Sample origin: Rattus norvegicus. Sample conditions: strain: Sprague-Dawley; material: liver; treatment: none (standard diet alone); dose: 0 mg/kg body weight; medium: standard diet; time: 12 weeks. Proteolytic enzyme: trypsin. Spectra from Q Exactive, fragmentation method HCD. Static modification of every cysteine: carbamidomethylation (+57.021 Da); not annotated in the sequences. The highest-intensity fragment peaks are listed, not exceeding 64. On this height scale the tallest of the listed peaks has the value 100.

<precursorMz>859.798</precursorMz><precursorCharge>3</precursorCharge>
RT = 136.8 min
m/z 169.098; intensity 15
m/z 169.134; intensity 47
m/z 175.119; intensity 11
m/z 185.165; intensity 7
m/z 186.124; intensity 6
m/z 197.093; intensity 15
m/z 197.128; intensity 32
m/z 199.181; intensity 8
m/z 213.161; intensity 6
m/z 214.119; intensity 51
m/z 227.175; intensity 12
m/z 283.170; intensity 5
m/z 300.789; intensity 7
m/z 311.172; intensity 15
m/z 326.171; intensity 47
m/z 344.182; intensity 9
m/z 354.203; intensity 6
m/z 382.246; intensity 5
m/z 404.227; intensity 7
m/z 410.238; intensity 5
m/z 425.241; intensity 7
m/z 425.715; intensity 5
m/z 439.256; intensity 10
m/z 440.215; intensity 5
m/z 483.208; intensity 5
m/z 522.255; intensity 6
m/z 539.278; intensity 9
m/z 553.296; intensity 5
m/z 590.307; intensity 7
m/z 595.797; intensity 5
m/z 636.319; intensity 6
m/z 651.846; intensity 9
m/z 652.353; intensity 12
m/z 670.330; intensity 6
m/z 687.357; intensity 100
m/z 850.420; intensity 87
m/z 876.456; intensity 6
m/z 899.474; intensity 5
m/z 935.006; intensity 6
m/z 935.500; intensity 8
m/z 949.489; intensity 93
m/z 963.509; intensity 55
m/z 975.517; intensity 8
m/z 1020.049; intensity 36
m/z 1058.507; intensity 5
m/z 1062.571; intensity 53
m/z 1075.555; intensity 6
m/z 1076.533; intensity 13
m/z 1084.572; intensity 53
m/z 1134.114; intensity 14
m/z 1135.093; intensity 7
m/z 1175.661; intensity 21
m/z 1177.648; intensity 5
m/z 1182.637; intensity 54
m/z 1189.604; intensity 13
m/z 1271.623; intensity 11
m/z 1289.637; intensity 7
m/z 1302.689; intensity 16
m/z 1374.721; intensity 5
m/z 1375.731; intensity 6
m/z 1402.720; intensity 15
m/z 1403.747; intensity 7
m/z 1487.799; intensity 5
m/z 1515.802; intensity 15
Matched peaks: 169.134 (internal-PV-CO) | 175.119 (y1) | 185.165 (internal-IV-CO) | 186.124 (a2) | 197.093 (b2-NH3) | 197.128 (internal-PV) | 199.181 (internal-LL-CO) | 213.161 (internal-IV) | 214.119 (b2) | 227.175 (internal-LL) | 311.172 (b3) | 326.171 (internal-PVE) | 344.182 (y5++) | 382.246 (a4) | 404.227 (y3) | 410.238 (b4) | 425.715 (y6++) | 439.256 (internal-PVEI) | 440.215 (internal-NPVE) | 522.255 (b5-NH3) | 539.278 (b5) | 590.307 (y4) | 670.330 (y5-NH3) | 687.357 (y5) | 850.420 (y6) | 899.474 (y15++) | 935.006 (y16++) | 935.500 (y16++ isotope) | 949.489 (y7) | 963.509 (y17++) | 1020.049 (y18++) | 1062.571 (y8) | 1084.572 (y19++) | 1134.114 (y20++) | 1175.661 (y9) | 1182.637 (y21++) | 1271.623 (b13-H2O) | 1289.637 (b13) | 1374.721 (a14) | 1375.731 (a14 isotope) | 1402.720 (b14) | 1515.802 (b15)
Putative peptide: VNPVEIGAESLASLLIVYPWTQR and a sodium ion in place of a proton (+21.982 Da), position not fixed by the fragments 90%
Measured neutral mass: 2576.372 Da